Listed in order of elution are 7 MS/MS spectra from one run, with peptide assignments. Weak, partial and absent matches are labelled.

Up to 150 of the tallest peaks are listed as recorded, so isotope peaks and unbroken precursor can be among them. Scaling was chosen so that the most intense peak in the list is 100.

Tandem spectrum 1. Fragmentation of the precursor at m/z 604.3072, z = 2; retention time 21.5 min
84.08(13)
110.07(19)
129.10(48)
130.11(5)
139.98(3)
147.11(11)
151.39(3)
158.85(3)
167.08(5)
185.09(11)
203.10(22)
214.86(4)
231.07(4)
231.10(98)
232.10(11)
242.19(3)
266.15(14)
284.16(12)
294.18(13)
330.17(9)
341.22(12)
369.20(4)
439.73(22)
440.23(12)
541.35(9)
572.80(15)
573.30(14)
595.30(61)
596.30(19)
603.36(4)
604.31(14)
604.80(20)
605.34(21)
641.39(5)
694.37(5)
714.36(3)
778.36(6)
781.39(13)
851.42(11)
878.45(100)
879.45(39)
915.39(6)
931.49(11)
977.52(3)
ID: TEVPSVPEHGR
Confidence in the match: 0.99
Source protein: Alpha-2-macroglobulin (A2M, P01023); Protein positions: 885-895; Peptide ends: one end was not made by the enzyme; Residues whose order the peaks leave open: T1-E2, P7-E8, H9-R11
Assigned peaks: {"878.45": "y8", "231.10": "b2", "595.30": "y5", "879.45": "y8 M+1", "203.10": "a2", "439.73": "y8²⁺", "596.30": "y5 M+1", "110.07": "immonium H", "266.15": "VPS-H2O internal", "781.39": "y7", "284.16": "VPS internal", "440.23": "y8²⁺ M+1", "232.10": "b2 M+1", "185.09": "PS internal", "330.17": "b3", "167.08": "PS-H2O internal", "694.37": "y6", "369.20": "y3", "977.52": "y9"}

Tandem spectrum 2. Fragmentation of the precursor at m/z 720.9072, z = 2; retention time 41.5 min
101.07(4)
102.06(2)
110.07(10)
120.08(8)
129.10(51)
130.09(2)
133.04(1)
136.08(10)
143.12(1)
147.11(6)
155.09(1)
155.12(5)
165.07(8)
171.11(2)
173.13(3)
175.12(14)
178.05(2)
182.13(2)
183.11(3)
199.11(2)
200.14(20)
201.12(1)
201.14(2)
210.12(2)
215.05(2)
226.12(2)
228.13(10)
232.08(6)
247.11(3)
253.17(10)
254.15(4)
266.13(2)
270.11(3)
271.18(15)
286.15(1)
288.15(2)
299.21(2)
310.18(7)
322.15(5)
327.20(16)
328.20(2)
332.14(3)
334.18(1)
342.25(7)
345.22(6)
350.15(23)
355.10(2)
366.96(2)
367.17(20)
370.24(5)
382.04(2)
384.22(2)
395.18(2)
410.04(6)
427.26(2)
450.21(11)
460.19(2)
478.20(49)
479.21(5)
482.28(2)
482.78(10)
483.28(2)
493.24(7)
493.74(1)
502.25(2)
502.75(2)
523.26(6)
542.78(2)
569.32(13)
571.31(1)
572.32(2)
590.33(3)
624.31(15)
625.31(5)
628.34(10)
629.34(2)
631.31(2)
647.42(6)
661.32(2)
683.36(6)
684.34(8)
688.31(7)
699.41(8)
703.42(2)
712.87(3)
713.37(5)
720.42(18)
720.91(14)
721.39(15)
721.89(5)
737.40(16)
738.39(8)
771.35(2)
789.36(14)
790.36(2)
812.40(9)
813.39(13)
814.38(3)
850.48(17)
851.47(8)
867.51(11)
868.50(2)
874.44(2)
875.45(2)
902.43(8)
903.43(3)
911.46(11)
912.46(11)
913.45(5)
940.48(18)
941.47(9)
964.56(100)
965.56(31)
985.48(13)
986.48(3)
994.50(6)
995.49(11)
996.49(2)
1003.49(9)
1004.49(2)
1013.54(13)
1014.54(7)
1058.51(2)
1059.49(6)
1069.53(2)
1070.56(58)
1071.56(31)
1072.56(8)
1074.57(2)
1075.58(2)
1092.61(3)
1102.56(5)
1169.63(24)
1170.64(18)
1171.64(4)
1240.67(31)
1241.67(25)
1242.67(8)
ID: AKAVGYLITGYQR picked at isotope +1
Confidence in the match: 0.99
Source protein: Pregnancy zone protein (PZP, P20742); Protein positions: 1008-1020; Residues whose order the peaks leave open: A1-K2, G10-Y11
Assigned peaks: {"1070.56": "y9", "1071.56": "y9 M+1", "1240.67": "y11", "1241.67": "y11 M+1", "1169.63": "y10", "200.14": "b2", "1170.64": "y10 M+1", "850.48": "y7", "737.40": "y6", "624.31": "y5", "271.18": "b3", "175.12": "y1", "1013.54": "y8", "569.32": "b11²⁺", "228.13": "AVG internal", "136.08": "immonium Y", "253.17": "b3-H2O", "738.39": "y6 M+1", "1242.67": "y11 M+2", "1072.56": "y9 M+2", "851.47": "y7 M+1", "1014.54": "y8 M+1", "342.25": "a4", "523.26": "y4", "370.24": "b4", "625.31": "y5 M+1", "1171.64": "y10 M+2", "101.07": "immonium Q", "254.15": "b3-NH3", "590.33": "b6", "183.11": "b2-NH3", "299.21": "KAV internal", "703.42": "b7", "201.14": "b2 M+1", "182.13": "b2-H2O", "427.26": "b5", "572.32": "b6-H2O", "286.15": "y2-NH3", "334.18": "GYL internal"}

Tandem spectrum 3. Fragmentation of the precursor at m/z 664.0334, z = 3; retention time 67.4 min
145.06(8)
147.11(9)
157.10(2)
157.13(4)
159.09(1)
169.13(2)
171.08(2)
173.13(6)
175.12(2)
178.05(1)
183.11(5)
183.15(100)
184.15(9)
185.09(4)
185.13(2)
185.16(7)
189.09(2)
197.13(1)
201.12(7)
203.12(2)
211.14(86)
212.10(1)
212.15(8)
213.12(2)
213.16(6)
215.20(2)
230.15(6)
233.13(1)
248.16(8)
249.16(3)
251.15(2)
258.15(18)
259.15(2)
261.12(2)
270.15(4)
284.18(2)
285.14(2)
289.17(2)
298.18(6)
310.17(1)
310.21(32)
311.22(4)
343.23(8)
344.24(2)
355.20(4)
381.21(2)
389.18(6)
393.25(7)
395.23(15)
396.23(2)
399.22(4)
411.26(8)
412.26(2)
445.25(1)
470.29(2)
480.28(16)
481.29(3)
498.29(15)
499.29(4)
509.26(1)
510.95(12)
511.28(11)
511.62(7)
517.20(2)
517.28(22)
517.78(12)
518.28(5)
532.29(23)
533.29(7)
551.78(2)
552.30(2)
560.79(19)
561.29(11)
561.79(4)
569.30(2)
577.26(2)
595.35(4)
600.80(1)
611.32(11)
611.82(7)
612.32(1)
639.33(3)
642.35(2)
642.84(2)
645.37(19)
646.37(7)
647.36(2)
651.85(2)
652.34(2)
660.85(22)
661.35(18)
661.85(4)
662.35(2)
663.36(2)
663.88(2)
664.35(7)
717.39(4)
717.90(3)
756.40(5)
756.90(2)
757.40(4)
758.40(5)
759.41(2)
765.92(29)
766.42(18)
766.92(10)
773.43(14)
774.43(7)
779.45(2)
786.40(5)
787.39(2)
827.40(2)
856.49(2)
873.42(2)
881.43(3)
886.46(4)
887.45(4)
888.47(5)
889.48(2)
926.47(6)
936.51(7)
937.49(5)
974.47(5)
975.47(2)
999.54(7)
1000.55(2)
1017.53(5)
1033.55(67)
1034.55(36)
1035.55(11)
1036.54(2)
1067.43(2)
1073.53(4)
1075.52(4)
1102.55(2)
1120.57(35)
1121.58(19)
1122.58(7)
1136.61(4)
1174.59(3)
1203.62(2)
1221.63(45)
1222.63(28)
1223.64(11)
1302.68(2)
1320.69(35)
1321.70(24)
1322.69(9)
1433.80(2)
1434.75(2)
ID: no reliable match

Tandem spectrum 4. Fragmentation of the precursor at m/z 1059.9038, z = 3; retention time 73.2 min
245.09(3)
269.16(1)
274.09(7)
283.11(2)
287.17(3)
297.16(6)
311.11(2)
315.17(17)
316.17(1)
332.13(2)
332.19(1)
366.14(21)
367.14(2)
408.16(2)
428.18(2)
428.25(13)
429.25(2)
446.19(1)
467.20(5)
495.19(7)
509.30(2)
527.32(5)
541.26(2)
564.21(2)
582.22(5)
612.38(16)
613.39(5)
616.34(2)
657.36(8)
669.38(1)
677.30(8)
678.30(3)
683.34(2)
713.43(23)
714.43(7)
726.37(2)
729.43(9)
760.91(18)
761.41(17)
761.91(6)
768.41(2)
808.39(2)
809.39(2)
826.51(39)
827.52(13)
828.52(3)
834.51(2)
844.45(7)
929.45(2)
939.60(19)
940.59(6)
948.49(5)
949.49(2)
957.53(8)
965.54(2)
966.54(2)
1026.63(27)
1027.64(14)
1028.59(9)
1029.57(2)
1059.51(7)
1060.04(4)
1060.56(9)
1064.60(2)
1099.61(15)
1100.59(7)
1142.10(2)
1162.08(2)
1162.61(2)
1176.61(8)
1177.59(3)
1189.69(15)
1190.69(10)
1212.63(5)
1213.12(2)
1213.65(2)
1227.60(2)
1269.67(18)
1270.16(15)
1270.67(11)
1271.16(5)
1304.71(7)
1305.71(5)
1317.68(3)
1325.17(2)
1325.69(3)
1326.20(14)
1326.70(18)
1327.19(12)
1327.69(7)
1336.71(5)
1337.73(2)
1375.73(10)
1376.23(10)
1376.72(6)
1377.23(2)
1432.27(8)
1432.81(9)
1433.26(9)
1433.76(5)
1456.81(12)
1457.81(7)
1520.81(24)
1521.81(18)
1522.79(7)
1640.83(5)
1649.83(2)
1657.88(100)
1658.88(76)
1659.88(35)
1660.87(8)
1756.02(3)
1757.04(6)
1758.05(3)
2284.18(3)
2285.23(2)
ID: NTVLVLNTQSLVFVQ(+0.98)TDKPMYKPGQTVR
Confidence in the match: 0.85
Source protein: Pregnancy zone protein (PZP, P20742); Protein positions: 117-144; Residues whose order the peaks leave open: N1-V3, T8-V12, F13-V14, T16-D17, P19-K22, P23-R28
Assigned peaks: {"1520.81": "y13", "760.91": "y13²⁺", "1521.81": "y13 M+1", "1269.67": "y22²⁺", "1326.70": "y23²⁺ M+1", "315.17": "b3", "761.41": "y13²⁺ M+1", "1326.20": "y23²⁺", "428.25": "b4", "1327.19": "y23²⁺ M+2", "1376.23": "y24²⁺ M+1", "1375.73": "y24²⁺", "1176.61": "y10", "1432.27": "y25²⁺", "657.36": "y6", "1304.71": "y11", "1327.69": "y23²⁺ M+3", "761.91": "y13²⁺ M+2", "297.16": "b3-H2O", "1212.63": "y21²⁺", "948.49": "y16²⁺", "1305.71": "y11 M+1", "527.32": "b5", "287.17": "a3", "1317.68": "y23-NH3²⁺", "965.54": "b9-H2O", "1649.83": "y14", "966.54": "b9-H2O M+1", "1213.12": "y21²⁺ M+1", "509.30": "b5-H2O", "429.25": "b4 M+1", "316.17": "b3 M+1"}

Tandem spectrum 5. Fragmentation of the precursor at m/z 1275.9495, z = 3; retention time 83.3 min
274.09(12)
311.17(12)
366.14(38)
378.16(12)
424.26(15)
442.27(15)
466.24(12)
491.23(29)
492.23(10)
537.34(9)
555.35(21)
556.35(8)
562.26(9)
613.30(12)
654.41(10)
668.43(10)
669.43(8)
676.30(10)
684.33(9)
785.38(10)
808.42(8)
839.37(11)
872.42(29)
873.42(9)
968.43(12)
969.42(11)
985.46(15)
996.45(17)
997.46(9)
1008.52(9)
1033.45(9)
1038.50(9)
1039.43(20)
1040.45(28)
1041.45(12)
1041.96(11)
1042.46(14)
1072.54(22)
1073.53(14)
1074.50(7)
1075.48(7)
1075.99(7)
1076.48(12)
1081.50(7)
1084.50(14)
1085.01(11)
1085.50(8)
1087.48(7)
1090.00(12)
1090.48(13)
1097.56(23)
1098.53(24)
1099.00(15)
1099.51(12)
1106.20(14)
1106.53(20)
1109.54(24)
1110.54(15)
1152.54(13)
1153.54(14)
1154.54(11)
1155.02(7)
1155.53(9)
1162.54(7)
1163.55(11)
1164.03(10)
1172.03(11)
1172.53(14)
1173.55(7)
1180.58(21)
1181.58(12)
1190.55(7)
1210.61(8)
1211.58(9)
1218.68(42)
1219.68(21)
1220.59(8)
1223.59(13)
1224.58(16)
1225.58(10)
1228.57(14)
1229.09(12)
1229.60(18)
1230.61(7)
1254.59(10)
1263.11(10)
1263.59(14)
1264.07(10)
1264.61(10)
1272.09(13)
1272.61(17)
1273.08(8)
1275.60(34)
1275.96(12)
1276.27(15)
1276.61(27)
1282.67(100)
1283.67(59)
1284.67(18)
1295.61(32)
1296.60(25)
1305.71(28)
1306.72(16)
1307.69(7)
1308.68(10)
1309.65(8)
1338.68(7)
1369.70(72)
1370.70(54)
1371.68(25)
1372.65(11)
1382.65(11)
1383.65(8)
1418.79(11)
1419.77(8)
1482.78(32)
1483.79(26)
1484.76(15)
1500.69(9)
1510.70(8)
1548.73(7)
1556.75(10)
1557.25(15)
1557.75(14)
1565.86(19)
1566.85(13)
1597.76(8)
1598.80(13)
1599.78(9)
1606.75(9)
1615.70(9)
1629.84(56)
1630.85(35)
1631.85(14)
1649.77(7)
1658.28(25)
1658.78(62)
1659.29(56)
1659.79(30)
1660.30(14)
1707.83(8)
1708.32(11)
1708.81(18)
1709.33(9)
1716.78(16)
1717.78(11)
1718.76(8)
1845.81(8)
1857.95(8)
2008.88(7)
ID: FATTFYQHLADSKNDN(+0.98)DNIFLSPLSISTAFAM(+15.99)TK
Confidence in the match: 0.35
Other candidates: FATTFYQHLADSKN(+0.98)DNDNIFLSPLSISTAFAM(+15.99)TK, 0.20; FATTFYQHLADSKNDNDNIFLSPLSISTAFAM(+15.99)TK picked at isotope +1, 0.15; FATTFYQHLADSKNDNDN(+0.98)IFLSPLSISTAFAM(+15.99)TK, 0.10
Source protein: Antithrombin-III (SERPINC1, P01008); Protein positions: 90-123
Assigned peaks under the best match: {"1282.67": "y12", "1369.70": "y13", "1283.67": "y12 M+1", "1629.84": "y15", "1370.70": "y13 M+1", "1218.68": "y12-CH4SO", "1630.85": "y15 M+1", "1482.78": "y14", "1295.61": "b11", "872.42": "y8", "1305.71": "y13-CH4SO", "1483.79": "y14 M+1", "1296.60": "b11 M+1", "1109.54": "b9", "1072.54": "y10", "1180.58": "b10", "1219.68": "y12-CH4SO M+1", "1565.86": "y15-CH4SO", "1708.81": "b31-NH3²⁺ M+2", "1284.67": "y12 M+2", "1229.60": "b21²⁺ M+1", "1272.61": "b22²⁺", "996.45": "b8", "1306.72": "y13-CH4SO M+1", "1099.00": "b19²⁺", "1110.54": "b9 M+1", "1073.53": "y10 M+1", "1631.85": "y15 M+2", "1263.59": "b22-H2O²⁺", "1566.85": "y15-CH4SO M+1", "1090.48": "b19-NH3²⁺", "613.30": "y5", "1181.58": "b10 M+1", "378.16": "y3-NH3", "1090.00": "b19-H2O²⁺", "466.24": "y4", "1229.09": "b21²⁺", "1708.32": "b31-NH3²⁺ M+1", "1163.55": "b10-NH3", "1418.79": "y14-CH4SO", "1382.65": "b12", "1164.03": "b20-NH3²⁺", "1264.07": "b22-NH3²⁺", "785.38": "y7", "684.33": "y6", "1033.45": "b18-H2O²⁺", "1606.75": "b14-H2O", "873.42": "y8 M+1", "997.46": "b8 M+1", "808.42": "y8-CH4SO", "1707.83": "b31-NH3²⁺", "1383.65": "b12 M+1"}

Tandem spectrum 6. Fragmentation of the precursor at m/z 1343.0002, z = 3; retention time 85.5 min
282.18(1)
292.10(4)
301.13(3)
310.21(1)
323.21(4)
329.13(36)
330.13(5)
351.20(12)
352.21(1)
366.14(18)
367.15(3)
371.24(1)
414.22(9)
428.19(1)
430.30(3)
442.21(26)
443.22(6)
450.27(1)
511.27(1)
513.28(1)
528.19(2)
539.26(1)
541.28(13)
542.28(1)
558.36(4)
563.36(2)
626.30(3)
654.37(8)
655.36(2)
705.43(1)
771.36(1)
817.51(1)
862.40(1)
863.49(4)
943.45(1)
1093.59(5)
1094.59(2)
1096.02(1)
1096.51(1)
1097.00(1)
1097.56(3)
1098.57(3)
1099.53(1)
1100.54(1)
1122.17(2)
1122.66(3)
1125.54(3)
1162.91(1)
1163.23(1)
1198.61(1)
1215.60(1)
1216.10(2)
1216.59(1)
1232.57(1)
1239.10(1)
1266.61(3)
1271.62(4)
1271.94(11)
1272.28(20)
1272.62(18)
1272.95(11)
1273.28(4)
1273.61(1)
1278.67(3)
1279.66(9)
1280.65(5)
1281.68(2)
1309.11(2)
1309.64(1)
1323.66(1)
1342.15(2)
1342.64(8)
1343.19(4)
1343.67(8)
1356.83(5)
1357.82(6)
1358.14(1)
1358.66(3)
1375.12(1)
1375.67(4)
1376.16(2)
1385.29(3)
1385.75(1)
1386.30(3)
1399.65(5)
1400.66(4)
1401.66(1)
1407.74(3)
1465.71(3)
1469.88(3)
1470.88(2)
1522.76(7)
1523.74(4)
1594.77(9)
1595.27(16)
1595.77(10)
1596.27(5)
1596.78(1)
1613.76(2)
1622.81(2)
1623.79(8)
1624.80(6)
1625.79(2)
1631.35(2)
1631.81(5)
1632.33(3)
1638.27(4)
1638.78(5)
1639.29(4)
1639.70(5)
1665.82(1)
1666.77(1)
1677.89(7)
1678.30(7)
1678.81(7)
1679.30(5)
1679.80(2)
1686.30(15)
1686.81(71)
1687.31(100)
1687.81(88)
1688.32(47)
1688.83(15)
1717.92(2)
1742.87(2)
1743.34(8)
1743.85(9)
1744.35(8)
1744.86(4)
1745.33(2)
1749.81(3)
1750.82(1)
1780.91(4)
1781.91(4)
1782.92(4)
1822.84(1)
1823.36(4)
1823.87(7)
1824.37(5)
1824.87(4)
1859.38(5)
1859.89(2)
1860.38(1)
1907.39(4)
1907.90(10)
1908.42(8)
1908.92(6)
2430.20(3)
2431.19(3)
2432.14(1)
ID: VIPAC(+57.02)LPSPNYVVADRTEC(+57.02)FITGWGETQ(+0.98)GTFGAGLLK picked at isotope +1
Confidence in the match: 0.90
Source protein: Plasminogen (PLG, P00747); Protein positions: 681-717; Residues whose order the peaks leave open: P9-D15, R16-I21, G25-E26, T27-Q28, G29-T30, G32-A33, G34-K37
Assigned peaks: {"1687.31": "y31²⁺ M+1", "1687.81": "y31²⁺ M+2", "1686.81": "y31²⁺", "1688.32": "y31²⁺ M+3", "329.13": "PAC(+57.02) internal", "442.21": "IPAC(+57.02) internal", "1272.28": "y35³⁺ M+1", "1272.62": "y35³⁺ M+2", "1595.27": "y29²⁺ M+1", "541.28": "b5", "1271.94": "y35³⁺", "1272.95": "y35³⁺ M+3", "1907.90": "y35²⁺ M+1", "1595.77": "y29²⁺ M+2", "1594.77": "y29²⁺", "1743.85": "y32²⁺ M+1", "1279.66": "y13", "1744.35": "y32²⁺ M+2", "654.37": "b6", "1743.34": "y32²⁺", "1623.79": "y16", "1823.87": "y33²⁺ M+1", "1522.76": "y15", "1678.30": "y31-NH3²⁺", "1678.81": "y31-NH3²⁺ M+1", "443.22": "IPAC(+57.02) internal M+1", "1624.80": "y16 M+1", "1679.30": "y31-NH3²⁺ M+2", "330.13": "PAC(+57.02) internal M+1", "1638.78": "y30²⁺ M+1", "1824.37": "y33²⁺ M+2", "1280.65": "y13 M+1", "1596.27": "y29²⁺ M+3", "1093.59": "y11", "1907.39": "y35²⁺", "1744.86": "y32²⁺ M+3", "863.49": "y9", "1823.36": "y33²⁺", "558.36": "y6", "1639.29": "y30²⁺ M+2", "1638.27": "y30²⁺", "1824.87": "y33²⁺ M+3", "626.30": "PAC(+57.02)LPS internal", "1465.71": "y14", "2430.20": "y22", "430.30": "y4", "2431.19": "y22 M+1", "1679.80": "y31-NH3²⁺ M+3", "1216.10": "y22²⁺ M+1", "1094.59": "y11 M+1", "1216.59": "y22²⁺ M+2", "542.28": "b5 M+1", "705.43": "y7", "1309.64": "y36³⁺", "1215.60": "y22²⁺", "282.18": "IPA internal", "310.21": "b3", "513.28": "a5"}

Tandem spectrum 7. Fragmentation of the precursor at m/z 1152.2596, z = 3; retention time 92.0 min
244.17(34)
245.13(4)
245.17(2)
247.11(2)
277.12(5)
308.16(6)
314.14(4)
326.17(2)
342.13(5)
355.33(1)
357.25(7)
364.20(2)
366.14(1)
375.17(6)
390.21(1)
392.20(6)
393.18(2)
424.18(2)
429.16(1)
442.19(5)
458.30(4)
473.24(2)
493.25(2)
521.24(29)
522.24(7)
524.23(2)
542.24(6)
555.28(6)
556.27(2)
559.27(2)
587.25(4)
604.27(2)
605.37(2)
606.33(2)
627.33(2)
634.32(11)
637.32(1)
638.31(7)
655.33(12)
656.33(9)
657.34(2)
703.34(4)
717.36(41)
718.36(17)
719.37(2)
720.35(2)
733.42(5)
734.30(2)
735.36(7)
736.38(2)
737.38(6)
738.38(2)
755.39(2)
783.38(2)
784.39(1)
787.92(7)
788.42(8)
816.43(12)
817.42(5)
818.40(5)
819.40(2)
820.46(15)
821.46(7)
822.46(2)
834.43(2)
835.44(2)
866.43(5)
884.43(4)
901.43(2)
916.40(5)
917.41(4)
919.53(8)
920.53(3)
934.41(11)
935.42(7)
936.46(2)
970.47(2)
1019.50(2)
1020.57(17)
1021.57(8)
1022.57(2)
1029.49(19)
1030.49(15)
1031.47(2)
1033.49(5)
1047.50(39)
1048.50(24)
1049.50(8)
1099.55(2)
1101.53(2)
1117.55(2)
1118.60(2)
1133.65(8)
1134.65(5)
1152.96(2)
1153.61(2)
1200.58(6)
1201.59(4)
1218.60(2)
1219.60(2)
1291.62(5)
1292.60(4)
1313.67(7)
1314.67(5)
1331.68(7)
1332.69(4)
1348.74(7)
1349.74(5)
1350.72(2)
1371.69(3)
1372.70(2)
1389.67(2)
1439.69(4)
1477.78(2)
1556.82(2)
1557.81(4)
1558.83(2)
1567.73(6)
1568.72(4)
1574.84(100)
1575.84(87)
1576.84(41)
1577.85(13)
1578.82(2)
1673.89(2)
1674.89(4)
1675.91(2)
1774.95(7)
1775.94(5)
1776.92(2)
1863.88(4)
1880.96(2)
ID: no confident match

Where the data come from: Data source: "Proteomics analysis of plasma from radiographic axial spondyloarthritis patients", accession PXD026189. Sample species: Homo sapiens. Sample conditions: material: depleted plasma; time: baseline; treatment: none (pre-treatment); clinical group: axial spondyloarthritis, responder. The protease used was trypsin. Mass spectrometer used: Q Exactive HF.